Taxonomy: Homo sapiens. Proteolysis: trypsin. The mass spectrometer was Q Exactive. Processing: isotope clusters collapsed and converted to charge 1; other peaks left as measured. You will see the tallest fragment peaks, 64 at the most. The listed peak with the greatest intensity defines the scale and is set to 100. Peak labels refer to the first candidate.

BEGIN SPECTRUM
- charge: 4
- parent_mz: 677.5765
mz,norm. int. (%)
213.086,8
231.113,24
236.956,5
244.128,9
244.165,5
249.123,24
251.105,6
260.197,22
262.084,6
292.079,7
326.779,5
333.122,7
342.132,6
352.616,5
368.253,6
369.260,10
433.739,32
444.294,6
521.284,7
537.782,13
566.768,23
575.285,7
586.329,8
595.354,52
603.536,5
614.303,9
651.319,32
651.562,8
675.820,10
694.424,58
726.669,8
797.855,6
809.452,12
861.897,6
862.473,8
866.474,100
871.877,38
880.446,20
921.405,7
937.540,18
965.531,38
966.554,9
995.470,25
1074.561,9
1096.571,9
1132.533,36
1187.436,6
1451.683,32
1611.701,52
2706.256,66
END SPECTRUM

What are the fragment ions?
y2 at 260.197, y7 at 880.446, y8 at 995.470, y9 at 1132.533, y9²⁺ at 566.768, y11²⁺ at 675.820, y12 at 1451.683, y13 at 1611.701, y14²⁺ at 871.877, y15²⁺ at 921.405, b3 at 369.260, b5 at 595.354, b6 at 694.424, b7 at 866.474, b7²⁺ at 433.739, b8 at 965.531, b9 at 1096.571, y13-NH3²⁺ at 797.855, a8 at 937.540, internal TF-H2O at 231.113, internal TF at 249.123, internal C[+57.0215]T at 262.084, internal MC[+57.0215] at 292.079, internal C[+57.0215]TA at 333.122

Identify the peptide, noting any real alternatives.
- LVRPEVD[+57.0215]VMC[+57.0215]TAFHDNEETFLK (confidence 90%)

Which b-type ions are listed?
b3, b5, b6, b7, b8 and b9.

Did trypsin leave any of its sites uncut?
No site was missed.